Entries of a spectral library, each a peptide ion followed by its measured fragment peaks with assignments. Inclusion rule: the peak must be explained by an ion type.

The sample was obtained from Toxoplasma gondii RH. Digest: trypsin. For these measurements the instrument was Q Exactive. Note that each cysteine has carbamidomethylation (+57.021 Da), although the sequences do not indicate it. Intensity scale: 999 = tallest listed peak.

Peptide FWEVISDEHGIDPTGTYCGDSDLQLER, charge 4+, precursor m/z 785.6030
1. 101.071|41 imm Q
2. 110.072|42 imm H
3. 120.081|397 imm F
4. 133.043|293 imm C(cam)
5. 136.076|999 imm Y
6. 141.066|36 TG-H2O internal
7. 159.078|31 TG internal
8. 159.092|148 imm W
9. 171.113|58 GI internal
10. 175.119|238 y1
11. 181.097|120 PT-H2O internal
12. 199.108|43 PT internal
13. 201.123|82 IS internal
14. 218.058|54 CG internal
15. 229.118|76 EV internal
16. 242.149|64 LQ internal
17. 304.162|200 y2
18. 306.160|379 a2
19. 324.101|76 YC internal
20. 333.087|153 CGD internal
21. 334.155|583 b2
22. 357.176|43 DLQ internal
23. 415.197|50 WEV internal
24. 417.245|259 y3
25. 463.198|350 b3
26. 496.151|36 YCGD internal
27. 528.280|51 y4-NH3
28. 545.306|270 y4
29. 562.265|177 b4
30. 587.760|49 y10-H2O^2+
31. 596.765|113 y10^2+
32. 658.390|310 y5
33. 773.416|224 y6
34. 842.397|57 b15^2+
35. 860.446|308 y7
36. 892.907|44 b16^2+
37. 975.475|193 y8
38. 1014.475|71 y9-H2O
39. 1032.495|643 y9
40. 1174.509|42 y10-H2O
41. 1175.503|49 y10-NH3
42. 1192.524|353 y10
43. 1313.604|54 b11
44. 1428.643|89 b12
Match confidence: 0.99

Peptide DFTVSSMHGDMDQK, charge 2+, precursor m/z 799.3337
1. 101.071|44 imm Q
2. 110.072|49 imm H
3. 120.081|96 imm F
4. 129.102|262 y1-H2O
5. 130.086|126 y1-NH3
6. 147.113|202 y1
7. 173.128|149 TV-CO internal
8. 187.107|32 VS internal
9. 201.123|70 TV internal
10. 235.107|770 a2
11. 257.160|316 y2-H2O
12. 258.144|501 y2-NH3
13. 263.102|610 b2
14. 270.144|38 TVS-H2O internal
15. 275.171|454 y2
16. 288.155|43 TVS internal
17. 310.114|35 HGD internal
18. 336.155|51 a3
19. 346.139|793 b3-H2O
20. 364.150|605 b3
21. 390.198|98 y3
22. 415.677|36 y7^2+
23. 435.223|29 a4
24. 441.156|38 MHGD internal
25. 443.171|38 SSMH internal
26. 445.208|315 b4-H2O
27. 463.218|78 b4
28. 521.238|208 y4
29. 522.252|27 a5
30. 524.713|58 y9^2+
31. 532.241|38 b5-H2O
32. 550.256|55 b5
33. 568.228|288 y10^2+
34. 617.761|216 y11^2+
35. 619.275|55 b6-H2O
36. 636.266|60 y5
37. 659.281|68 y12-H2O^2+
38. 668.286|355 y12^2+
39. 693.286|447 y6
40. 732.813|38 y13-H2O^2+
41. 741.820|140 y13^2+
42. 750.314|18 b7-H2O
43. 790.329|171 prec-H2O^2+
44. 790.819|124 prec-NH3^2+
45. 812.342|33 y7-H2O
46. 830.344|454 y7
47. 877.390|60 a8
48. 887.364|19 b8-H2O
49. 905.377|107 b8
50. 961.382|232 y8
51. 1048.419|348 y9
52. 1077.427|132 b10
53. 1117.431|91 y10-H2O
54. 1118.421|73 y10-NH3
55. 1135.450|999 y10
56. 1208.473|95 b11
57. 1234.517|272 y11
58. 1305.475|51 b12-H2O
59. 1323.499|369 b12
60. 1335.559|147 y12
61. 1451.549|83 b13
Match confidence: 0.99